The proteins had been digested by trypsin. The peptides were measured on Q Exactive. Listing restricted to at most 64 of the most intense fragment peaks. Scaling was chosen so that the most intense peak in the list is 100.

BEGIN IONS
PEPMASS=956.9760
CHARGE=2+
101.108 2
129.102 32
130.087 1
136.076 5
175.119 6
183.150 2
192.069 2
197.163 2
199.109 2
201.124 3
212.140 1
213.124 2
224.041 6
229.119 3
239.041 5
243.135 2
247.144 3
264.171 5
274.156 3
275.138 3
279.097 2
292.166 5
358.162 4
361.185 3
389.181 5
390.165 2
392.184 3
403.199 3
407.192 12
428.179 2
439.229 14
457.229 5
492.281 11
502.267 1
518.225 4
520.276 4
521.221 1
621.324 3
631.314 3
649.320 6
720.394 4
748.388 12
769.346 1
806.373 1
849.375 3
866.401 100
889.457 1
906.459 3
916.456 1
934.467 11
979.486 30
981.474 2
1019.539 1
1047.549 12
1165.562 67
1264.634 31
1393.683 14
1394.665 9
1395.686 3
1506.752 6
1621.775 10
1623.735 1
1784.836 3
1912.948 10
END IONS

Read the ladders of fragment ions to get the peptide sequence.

The precursor at m/z 956.9760 with charge 2+ has a neutral mass of 1911.937 Da.

The y ions, taken from the C-terminus, build up from water plus a proton (19.018):
y1 175.119: +156.101 = R
y3 439.229: +264.110 = a gap that could be T + Y
y ion 769.346: +330.117 = residues not identified by this step
y ion 866.401: +97.055 = P
y ion 979.486: +113.085 = L/I
y ion 1165.562: +186.076 = W
y ion 1264.634: +99.072 = V
y ion 1393.683: +129.049 = E
y ion 1506.752: +113.069 = L/I
y ion 1621.775: +115.023 = D
y ion 1784.836: +163.061 = Y
Delta mass, final y ion to intact peptide (MH+): 128.11 = K

b series, reading in from the N-terminus, initial value a proton (1.007):
b2 292.166: +291.159 = a gap that could be K + Y
b3 407.192: +115.026 = D
b4 520.276: +113.084 = L/I
b5 649.320: +129.044 = E
b6 748.388: +99.068 = V
b7 934.467: +186.079 = W
b8 1047.549: +113.082 = L/I

From these steps alone: KYDLEVWLP<330.117><264.110>R. Read L as L or I.

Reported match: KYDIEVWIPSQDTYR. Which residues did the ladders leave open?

SQD accounts for the 330.117 gap (calc. 330.118).
TY accounts for the 264.110 gap (calc. 264.111).
Total: 1911.937 Da calculated, 1911.937 Da from the precursor.

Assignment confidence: near certain
Matched peaks:
866.401: y7
1165.562: y9
1264.634: y10
979.486: y8
439.229: y3
1393.683: y11
1047.549: b8
407.192: b3
748.388: b6
934.467: b7
492.281: a4
1621.775: y13
1912.948: p
175.119: y1
649.320: b5
1506.752: y12
136.076: Y immonium
264.171: a2
389.181: b3-H2O
292.166: b2
457.229: int DIEV
720.394: a6
358.162: int DIE
520.276: b4
229.119: int DI
1784.836: y14
274.156: b2-H2O
621.324: a5
201.124: int DI-CO
392.184: int YDI
849.375: y7-NH3
275.138: b2-NH3
631.314: b5-H2O
279.097: int YD
390.165: b3-NH3
101.108: a1
243.135: int IE
428.179: int PSQD
769.346: y6
502.267: b4-H2O
916.456: b7-H2O
521.221: int YDIE